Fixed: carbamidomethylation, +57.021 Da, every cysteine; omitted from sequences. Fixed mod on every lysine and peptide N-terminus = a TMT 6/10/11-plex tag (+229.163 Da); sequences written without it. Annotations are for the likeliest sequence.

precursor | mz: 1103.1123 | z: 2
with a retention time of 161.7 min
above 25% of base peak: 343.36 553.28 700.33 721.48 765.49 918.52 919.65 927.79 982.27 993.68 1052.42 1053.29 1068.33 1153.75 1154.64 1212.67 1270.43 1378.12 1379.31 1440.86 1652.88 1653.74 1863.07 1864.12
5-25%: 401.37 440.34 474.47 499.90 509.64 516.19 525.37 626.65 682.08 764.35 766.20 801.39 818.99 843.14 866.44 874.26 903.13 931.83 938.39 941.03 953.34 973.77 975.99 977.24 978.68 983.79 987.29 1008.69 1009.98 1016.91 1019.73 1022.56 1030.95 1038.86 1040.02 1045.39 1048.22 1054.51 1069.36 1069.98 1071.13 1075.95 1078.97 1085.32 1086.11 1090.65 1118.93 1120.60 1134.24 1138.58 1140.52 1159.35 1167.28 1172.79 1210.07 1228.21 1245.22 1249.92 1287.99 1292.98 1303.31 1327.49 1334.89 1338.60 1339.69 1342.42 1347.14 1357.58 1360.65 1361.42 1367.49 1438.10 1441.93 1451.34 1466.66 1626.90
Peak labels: y10 1153.75 | y15 1652.88 | y9 993.68 | b8 1052.42 | y13 1440.86 | b3 553.28 | y17 1863.07 | y10 isotope 1154.64 | b5 765.49 | y6 700.33 | y17 isotope 1864.12 | b1 343.36 | b7-H2O 919.65 | b8 isotope 1053.29 | b9 1212.67 | y15 isotope 1653.74 | y13 isotope 1441.93 | y12 1339.69 | b6 866.44 | y4 516.19 | b2 440.34 | y3 401.37 | a3 525.37
ID: LPIPDTADCPPVLADLIR (confident, 99%)
Modifications: only the fixed ones; Formula: C96[13C]4H166N23[15N]O29S; Monoisotopic mass: 2204.2078 Da; Error: +1.0 ppm; Intensity explained: 40%; Bonds covered: 10 of 17; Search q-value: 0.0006; Source protein: Serine/threonine-protein kinase CTR1 (PAPYR_5854, A0ABQ8UP09); Position in protein: 2594-2611; Protein's organism: Paratrimastix pyriformis; Neutral mass: 2204.210 Da; Order not fixed by the main ion series: P4-D5, A7-D8, P10-V12, L13-A14, L16-R18

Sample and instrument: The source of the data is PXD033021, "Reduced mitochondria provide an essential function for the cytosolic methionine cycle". The sample was sourced from Paratrimastix pyriformis. Sample details: material: cells; tmt channels: differential centrifugation subcellular fractions (LOPIT). The protease used was trypsin. Run on Orbitrap Fusion, fragmented with CID. Expect fragment mass errors of up to 0.5 m/z.